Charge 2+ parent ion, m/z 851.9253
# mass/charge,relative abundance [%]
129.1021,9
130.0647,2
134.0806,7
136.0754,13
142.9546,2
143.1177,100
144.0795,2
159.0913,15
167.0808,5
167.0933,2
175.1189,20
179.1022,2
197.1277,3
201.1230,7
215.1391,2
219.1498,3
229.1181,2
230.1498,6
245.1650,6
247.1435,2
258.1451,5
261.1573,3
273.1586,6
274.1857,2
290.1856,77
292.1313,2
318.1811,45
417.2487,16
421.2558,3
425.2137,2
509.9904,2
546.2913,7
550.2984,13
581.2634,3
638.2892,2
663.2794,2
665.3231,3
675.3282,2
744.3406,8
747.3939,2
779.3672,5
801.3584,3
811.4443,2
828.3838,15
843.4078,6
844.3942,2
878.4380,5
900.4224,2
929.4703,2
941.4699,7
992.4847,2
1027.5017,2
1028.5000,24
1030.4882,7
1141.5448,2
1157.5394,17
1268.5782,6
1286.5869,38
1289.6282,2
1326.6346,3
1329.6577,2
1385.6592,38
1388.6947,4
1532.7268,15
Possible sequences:
1. (+57.02)-IFVEESIYDEFVR [85%]
Precursor mass error: +6.5 ppm
Share of listed intensity explained: 77%
Cleavages seen: 12 of 12
From protein: Aldehyde dehydrogenase 1A1 (ALDH1A1, P00352)
Position in protein: 309-321
Species: Homo sapiens
Assigned peaks: immonium Y = 136.08, a(1) = 143.12, y(1) = 175.12, int. SI = 201.12, int. FV-CO = 219.15, int. VE = 229.12, int. FV = 247.14, y(2) = 274.19, a(2) = 290.19, b(2) = 318.18, b(3) = 417.25, y(3) = 421.26, b(4) = 546.29, y(4) = 550.30, y(5) = 665.32, b(5) = 675.33, y(6) = 828.38, parent-NH3(2+) = 843.41, y(7) = 941.47, y(8) = 1028.50, y(9) = 1157.54, y(10)-H2O = 1268.58, y(10) = 1286.59, y(11) = 1385.66, y(12) = 1532.73

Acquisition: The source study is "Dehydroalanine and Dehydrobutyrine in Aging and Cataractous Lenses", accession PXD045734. Material from Homo sapiens was analysed. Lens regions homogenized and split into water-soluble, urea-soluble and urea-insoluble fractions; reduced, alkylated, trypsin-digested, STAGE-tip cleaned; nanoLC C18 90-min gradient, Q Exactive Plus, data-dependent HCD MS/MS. The sample: material: lens fiber cells; extract: urea-insoluble fraction; lens region: outer nucleus. Cleavage enzyme: trypsin. The data were collected using HCD fragmentation.